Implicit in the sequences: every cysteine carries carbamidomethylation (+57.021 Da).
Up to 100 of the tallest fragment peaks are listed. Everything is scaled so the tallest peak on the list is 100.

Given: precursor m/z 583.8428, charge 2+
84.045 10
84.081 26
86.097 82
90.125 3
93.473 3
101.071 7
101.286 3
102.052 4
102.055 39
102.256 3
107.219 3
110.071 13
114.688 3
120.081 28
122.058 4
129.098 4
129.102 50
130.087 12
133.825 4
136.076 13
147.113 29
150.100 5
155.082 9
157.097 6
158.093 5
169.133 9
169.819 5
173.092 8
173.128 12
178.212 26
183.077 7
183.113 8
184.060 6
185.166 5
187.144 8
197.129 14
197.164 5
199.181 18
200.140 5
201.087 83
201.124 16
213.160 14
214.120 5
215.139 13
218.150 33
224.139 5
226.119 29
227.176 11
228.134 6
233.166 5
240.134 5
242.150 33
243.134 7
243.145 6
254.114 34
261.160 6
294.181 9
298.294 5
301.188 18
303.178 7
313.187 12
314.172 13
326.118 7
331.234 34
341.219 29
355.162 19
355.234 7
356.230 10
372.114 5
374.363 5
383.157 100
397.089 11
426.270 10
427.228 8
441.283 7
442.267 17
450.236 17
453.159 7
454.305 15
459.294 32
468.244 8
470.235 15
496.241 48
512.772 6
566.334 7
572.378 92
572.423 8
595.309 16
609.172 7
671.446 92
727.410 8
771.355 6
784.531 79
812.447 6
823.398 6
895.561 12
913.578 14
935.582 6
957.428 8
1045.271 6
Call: [Glu->pyro-Glu]-EAAELVLQIAK
Estimated confidence: 99%
Also possible: nothing close
Monoisotopic mass: 1165.6707 Da
Mass error: +0.3 ppm
Matched intensity: 72%
Backbone bonds with an ion: 9 of 10
Marked peaks: 147.113 = y1; 218.150 = y2; 331.234 = y3; 459.294 = y4; 572.378 = y5; 671.446 = y6; 784.531 = y7; 913.578 = y8; 183.077 = b2; 254.114 = b3; 383.157 = b4; 496.241 = b5; 595.309 = b6; 129.102 = y1-H2O; 130.087 = y1-NH3; 200.140 = y2-H2O; 201.124 = y2-NH3; 441.283 = y4-H2O; 442.267 = y4-NH3; 895.561 = y8-H2O; 84.045 = a1; 155.082 = a2; 226.119 = a3; 355.162 = a4; 468.244 = a5; 173.092 = int. AE-CO; 185.166 = int. LV-CO; 201.087 = int. AE; 213.160 = int. LV; 215.139 = int. EL-CO; 242.150 = int. LQ; 243.134 = int. EL; 313.187 = int. QIA; 314.172 = int. AEL; 341.219 = int. VLQ; 355.234 = int. LQI; 426.270 = int. LQIA; 454.305 = int. LVLQ; 84.081 = imm(K-NH3); 86.097 = imm(L/I); 101.071 = imm(Q); 102.055 = imm(E)

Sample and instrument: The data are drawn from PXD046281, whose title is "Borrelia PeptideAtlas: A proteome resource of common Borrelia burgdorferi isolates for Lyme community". The sample under study is from Borreliella burgdorferi. Sample conditions: run type: fraction series; strain: B31-5A4; extract: total proteome, high pH reversed-phase fractionation; fraction: fraction 5.